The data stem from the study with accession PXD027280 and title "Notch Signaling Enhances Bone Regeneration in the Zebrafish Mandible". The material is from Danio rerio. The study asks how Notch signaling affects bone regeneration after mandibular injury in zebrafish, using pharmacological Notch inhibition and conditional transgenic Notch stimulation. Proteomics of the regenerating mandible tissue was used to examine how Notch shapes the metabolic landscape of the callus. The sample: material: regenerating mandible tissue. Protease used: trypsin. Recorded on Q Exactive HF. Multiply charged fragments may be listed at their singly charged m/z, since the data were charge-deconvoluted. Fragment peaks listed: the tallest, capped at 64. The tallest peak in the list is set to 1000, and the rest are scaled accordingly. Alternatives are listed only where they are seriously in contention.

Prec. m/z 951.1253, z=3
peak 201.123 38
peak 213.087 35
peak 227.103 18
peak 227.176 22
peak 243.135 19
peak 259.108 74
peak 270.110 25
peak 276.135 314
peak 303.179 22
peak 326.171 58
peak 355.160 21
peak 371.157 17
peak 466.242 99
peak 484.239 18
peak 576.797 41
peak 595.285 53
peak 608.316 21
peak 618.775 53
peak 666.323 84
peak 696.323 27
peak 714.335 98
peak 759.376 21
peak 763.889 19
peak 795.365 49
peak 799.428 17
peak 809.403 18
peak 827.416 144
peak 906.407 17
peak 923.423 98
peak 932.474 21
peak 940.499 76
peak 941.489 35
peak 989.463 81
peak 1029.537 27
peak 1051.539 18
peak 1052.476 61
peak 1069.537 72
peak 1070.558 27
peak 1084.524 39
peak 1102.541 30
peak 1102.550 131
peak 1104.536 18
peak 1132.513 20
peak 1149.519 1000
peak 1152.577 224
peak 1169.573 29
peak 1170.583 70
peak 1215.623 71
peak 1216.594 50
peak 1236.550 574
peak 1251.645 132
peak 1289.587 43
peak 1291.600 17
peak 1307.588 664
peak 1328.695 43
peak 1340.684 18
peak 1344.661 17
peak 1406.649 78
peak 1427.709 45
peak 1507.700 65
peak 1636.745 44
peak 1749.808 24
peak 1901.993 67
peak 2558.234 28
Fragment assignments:
m/z 201.123: int(TV)
m/z 227.103: int(PE)
m/z 227.176: int(IL)
m/z 243.135: int(EI)
m/z 259.108: b2-NH3
m/z 270.110: int(PGD)
m/z 276.135: b2
m/z 303.179: y2
m/z 355.160: int(PEQ)
m/z 371.157: int(PGDT)
m/z 466.242: y3
m/z 484.239: int(PGDTL)
m/z 595.285: y4
m/z 618.775: y10^2
m/z 666.323: y5
m/z 759.376: b7
m/z 795.365: y6
m/z 906.407: y7-NH3
m/z 923.423: y7
m/z 989.463: b9
m/z 1052.476: y8
m/z 1084.524: b10-H2O
m/z 1102.541: b10
m/z 1149.519: y9
m/z 1215.623: b11
m/z 1236.550: y10
m/z 1289.587: y11-H2O
m/z 1307.588: y11
m/z 1344.661: b12
m/z 1406.649: y12
m/z 1427.709: b13-H2O
m/z 1507.700: y13
m/z 1636.745: y14
m/z 1749.808: y15
m/z 2558.234: y23-H2O
Proposed peptide: FQPGDTLTEILETVASPEQEAEYQR
Confidence: very strong
Modifications: none; Matched intensity: 71%; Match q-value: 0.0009; Protein match: Ras GTPase-activating-like protein IQGAP1 isoform X1 (iqgap1, A0AC58FXE0); Protein positions: 1397-1421; Protein's organism: Danio rerio; Measured neutral mass: 2850.354 Da